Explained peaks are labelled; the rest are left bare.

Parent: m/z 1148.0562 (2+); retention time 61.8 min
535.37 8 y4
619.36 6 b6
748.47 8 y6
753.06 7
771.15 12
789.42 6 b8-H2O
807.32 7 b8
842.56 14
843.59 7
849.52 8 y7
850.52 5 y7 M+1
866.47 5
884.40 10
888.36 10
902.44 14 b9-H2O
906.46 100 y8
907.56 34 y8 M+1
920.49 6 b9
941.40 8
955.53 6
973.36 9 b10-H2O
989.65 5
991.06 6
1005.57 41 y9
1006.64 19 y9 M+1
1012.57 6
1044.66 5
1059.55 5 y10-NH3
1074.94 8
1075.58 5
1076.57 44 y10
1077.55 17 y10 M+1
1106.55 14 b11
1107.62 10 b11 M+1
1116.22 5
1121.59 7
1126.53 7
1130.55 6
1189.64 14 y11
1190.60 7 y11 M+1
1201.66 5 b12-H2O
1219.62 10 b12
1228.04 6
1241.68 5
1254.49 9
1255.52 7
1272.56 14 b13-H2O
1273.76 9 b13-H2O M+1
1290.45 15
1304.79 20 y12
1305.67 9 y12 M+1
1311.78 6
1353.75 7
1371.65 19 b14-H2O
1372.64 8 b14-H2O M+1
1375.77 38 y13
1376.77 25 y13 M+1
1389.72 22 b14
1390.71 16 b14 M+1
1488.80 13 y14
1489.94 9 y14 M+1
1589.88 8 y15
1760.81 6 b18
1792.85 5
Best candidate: SGETEDSTIADLAVGTNVM(ox)QIK
Assignment confidence: 99%
Formula: C94H159N25O39S | Explained intensity: 76% | Bond coverage: 12 of 21 | Observed mass: 2294.098 Da

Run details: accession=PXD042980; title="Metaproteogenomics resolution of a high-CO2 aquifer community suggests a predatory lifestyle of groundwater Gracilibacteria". Sample conditions: organism: groundwater microbial community; material: filtered groundwater biomass; setting: high-CO2 cold-water geyser groundwater; extract: SDS protein extract, in-gel tryptic digest. For digestion, trypsin was used. The measurements used LTQ Orbitrap Elite as the mass spectrometer and CID for fragmentation. MS2 resolution: low (0.5 m/z tolerance).